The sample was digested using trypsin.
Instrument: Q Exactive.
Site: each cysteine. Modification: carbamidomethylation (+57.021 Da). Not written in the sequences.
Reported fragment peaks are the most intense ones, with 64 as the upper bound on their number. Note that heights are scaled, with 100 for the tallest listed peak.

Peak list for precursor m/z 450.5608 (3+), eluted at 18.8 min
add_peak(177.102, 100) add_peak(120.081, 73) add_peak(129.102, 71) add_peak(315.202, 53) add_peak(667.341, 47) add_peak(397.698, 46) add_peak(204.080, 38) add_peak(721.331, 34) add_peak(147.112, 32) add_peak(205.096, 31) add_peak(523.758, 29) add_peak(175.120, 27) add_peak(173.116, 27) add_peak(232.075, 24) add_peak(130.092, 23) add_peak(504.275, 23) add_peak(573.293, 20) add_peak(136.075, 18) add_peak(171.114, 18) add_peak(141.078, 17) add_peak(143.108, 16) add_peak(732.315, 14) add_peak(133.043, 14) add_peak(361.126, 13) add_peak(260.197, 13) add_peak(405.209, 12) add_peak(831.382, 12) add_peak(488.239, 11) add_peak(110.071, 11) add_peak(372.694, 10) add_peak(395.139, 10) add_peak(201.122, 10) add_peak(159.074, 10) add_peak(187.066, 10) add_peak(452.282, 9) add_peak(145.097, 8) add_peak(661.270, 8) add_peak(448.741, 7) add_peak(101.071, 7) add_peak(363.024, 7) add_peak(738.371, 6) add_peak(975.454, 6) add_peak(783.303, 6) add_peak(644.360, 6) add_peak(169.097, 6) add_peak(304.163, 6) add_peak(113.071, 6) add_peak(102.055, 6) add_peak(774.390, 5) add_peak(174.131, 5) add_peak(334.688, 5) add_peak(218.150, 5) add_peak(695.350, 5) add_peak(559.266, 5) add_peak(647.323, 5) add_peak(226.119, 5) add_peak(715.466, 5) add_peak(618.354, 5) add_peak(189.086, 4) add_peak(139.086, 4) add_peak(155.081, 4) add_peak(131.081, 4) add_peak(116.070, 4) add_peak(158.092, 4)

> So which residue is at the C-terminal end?
That is lysine (K).

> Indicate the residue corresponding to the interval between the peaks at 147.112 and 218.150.
Subtraction gives 71.038, which matches the residue mass of alanine (A) (71.037).

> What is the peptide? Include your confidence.
GFVASNSKEDPAK, high

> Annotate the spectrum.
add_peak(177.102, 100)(a2) add_peak(120.081, 73)(Imm-F) add_peak(129.102, 71)(y1-H2O) add_peak(315.202, 53)(y3) add_peak(667.341, 47)(unassigned) add_peak(397.698, 46)(unassigned) add_peak(204.080, 38)(unassigned) add_peak(721.331, 34)(unassigned) add_peak(147.112, 32)(y1) add_peak(205.096, 31)(b2) add_peak(523.758, 29)(y10^2+) add_peak(175.120, 27)(unassigned) add_peak(173.116, 27)(unassigned) add_peak(232.075, 24)(unassigned) add_peak(130.092, 23)(unassigned) add_peak(504.275, 23)(unassigned) add_peak(573.293, 20)(y11^2+) add_peak(136.075, 18)(unassigned) add_peak(171.114, 18)(unassigned) add_peak(141.078, 17)(unassigned) add_peak(143.108, 16)(unassigned) add_peak(732.315, 14)(unassigned) add_peak(133.043, 14)(unassigned) add_peak(361.126, 13)(unassigned) add_peak(260.197, 13)(unassigned) add_peak(405.209, 12)(internal-FVAS) add_peak(831.382, 12)(unassigned) add_peak(488.239, 11)(y9^2+) add_peak(110.071, 11)(unassigned) add_peak(372.694, 10)(unassigned) add_peak(395.139, 10)(unassigned) add_peak(201.122, 10)(y2-NH3) add_peak(159.074, 10)(unassigned) add_peak(187.066, 10)(unassigned) add_peak(452.282, 9)(unassigned) add_peak(145.097, 8)(unassigned) add_peak(661.270, 8)(unassigned) add_peak(448.741, 7)(unassigned) add_peak(101.071, 7)(unassigned) add_peak(363.024, 7)(unassigned) add_peak(738.371, 6)(unassigned) add_peak(975.454, 6)(unassigned) add_peak(783.303, 6)(unassigned) add_peak(644.360, 6)(unassigned) add_peak(169.097, 6)(unassigned) add_peak(304.163, 6)(b3) add_peak(113.071, 6)(unassigned) add_peak(102.055, 6)(Imm-E) add_peak(774.390, 5)(y7) add_peak(174.131, 5)(unassigned) add_peak(334.688, 5)(unassigned) add_peak(218.150, 5)(y2) add_peak(695.350, 5)(unassigned) add_peak(559.266, 5)(y5) add_peak(647.323, 5)(unassigned) add_peak(226.119, 5)(unassigned) add_peak(715.466, 5)(unassigned) add_peak(618.354, 5)(unassigned) add_peak(189.086, 4)(unassigned) add_peak(139.086, 4)(unassigned) add_peak(155.081, 4)(unassigned) add_peak(131.081, 4)(unassigned) add_peak(116.070, 4)(unassigned) add_peak(158.092, 4)(unassigned)